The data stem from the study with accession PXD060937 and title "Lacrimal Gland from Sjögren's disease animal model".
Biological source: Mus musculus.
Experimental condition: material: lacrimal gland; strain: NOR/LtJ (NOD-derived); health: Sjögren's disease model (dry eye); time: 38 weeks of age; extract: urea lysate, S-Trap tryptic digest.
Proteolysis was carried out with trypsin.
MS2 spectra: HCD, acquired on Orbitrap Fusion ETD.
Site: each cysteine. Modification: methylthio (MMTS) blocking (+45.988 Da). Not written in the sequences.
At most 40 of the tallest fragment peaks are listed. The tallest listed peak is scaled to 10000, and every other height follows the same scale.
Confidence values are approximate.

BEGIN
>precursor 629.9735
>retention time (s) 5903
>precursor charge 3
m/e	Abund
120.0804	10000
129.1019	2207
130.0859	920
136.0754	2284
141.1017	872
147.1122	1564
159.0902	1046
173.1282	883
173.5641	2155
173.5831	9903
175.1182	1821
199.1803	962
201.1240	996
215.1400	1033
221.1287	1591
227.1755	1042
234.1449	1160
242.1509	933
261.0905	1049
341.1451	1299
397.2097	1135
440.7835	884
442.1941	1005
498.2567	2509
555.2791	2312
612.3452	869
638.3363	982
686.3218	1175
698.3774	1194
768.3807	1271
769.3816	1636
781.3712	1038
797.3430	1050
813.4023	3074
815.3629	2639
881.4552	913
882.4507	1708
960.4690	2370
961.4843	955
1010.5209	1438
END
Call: TPDQIMELFDSITYSK
ID confidence: very high
Mods: none
Calculated mass: 1886.8972 Da
Error: +0.8 ppm
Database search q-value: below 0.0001
Measured neutral mass: 1886.899 Da
Labelled peaks:
  120.0804 imm. F
  813.4023 y(7)
  815.3629 b(7)
  498.2567 y(4)
  960.4690 y(8)
  555.2791 b(5)
  136.0754 imm. Y
  129.1019 y(1)-18
  147.1122 y(1)
  341.1451 int. PDQ
  698.3774 y(6)
  686.3218 b(6)
  234.1449 y(2)
  397.2097 y(3)
  261.0905 int. ME
  215.1400 int. IT
  442.1941 b(4)
  201.1240 int. SI
  242.1509 int. QI
  130.0859 y(1)-17
  173.1282 int. SI-28